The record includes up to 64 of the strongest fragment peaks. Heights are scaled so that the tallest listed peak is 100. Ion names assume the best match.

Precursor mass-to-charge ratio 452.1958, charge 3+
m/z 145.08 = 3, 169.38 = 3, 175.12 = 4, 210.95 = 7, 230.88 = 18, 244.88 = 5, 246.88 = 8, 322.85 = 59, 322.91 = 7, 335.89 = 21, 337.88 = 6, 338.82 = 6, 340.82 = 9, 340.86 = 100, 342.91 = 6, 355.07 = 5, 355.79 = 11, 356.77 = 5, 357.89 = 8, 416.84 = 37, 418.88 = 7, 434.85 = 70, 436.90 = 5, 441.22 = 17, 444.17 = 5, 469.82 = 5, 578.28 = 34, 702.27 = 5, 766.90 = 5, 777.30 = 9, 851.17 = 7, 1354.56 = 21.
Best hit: no confident match

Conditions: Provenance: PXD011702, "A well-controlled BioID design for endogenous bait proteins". Species sampled: Homo sapiens. Conditions of this sample: strain: HCT116; material: cells; treatment: doxorubicin and biotin; dose: doxorubicin 1 µM; biotin 50 µM; time: 24 h; medium: McCoy's 5A with dialyzed FBS; extract: streptavidin enrichment of biotinylated proteins. Proteolysis was carried out with trypsin. Spectrometer: Q Exactive. Where isotope peaks gave a fragment's charge, it was converted to its singly charged m/z.